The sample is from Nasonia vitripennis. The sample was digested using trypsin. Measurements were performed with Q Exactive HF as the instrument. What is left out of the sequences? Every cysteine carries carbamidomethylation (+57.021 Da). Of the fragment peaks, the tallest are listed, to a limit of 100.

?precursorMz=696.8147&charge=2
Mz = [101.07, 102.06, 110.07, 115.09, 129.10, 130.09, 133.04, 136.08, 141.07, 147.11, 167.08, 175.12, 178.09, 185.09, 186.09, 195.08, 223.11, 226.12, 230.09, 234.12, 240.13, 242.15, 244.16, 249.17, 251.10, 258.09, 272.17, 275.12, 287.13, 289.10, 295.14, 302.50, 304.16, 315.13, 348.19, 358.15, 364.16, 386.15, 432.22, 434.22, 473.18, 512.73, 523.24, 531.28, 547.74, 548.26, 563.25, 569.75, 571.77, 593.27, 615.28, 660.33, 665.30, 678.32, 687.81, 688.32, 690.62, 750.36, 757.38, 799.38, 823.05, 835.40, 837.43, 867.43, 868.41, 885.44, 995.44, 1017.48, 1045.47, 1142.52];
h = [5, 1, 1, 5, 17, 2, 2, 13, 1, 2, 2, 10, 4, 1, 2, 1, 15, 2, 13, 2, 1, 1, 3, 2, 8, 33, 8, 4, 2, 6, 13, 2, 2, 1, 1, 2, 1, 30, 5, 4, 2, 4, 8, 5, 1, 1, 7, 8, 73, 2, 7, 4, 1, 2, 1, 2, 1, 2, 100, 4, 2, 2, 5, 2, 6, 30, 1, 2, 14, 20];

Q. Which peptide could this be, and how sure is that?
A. YSPCQPEVQER 99%

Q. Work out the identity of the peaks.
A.
101.07	imm(Q)
102.06	imm(E)
133.04	imm(C(cam))
136.08	imm(Y)
167.08	int(SP-H2O)
175.12	y1
185.09	int(SP)
223.11	a2
226.12	int(QP)
230.09	int(PC-CO)
251.10	b2
258.09	int(PC)
287.13	y2-NH3
289.10	int(CQ)
304.16	y2
386.15	int(PCQ)
432.22	y3
434.22	y7-H2O(2+)
473.18	int(SPCQ)
523.24	y8(2+)
531.28	y4
563.25	y9-NH3(2+)
571.77	y9(2+)
615.28	y10(2+)
660.33	y5
687.81	parent-H2O(2+)
757.38	y6
867.43	y7-H2O
868.41	y7-NH3
885.44	y7
1045.47	y8
1142.52	y9

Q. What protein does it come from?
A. Elongation factor G, mitochondrial (100119401, A0A7M7G4M5), residues 719 to 729.

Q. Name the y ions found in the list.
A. y1, y2, y3, y4, y5, y6, y7, y8, y9 and y10.

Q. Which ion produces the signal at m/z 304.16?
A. The annotation at m/z 304.16 is y2, which stands for the last 2 residues (ER), charge 1+.

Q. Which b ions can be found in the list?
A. b2.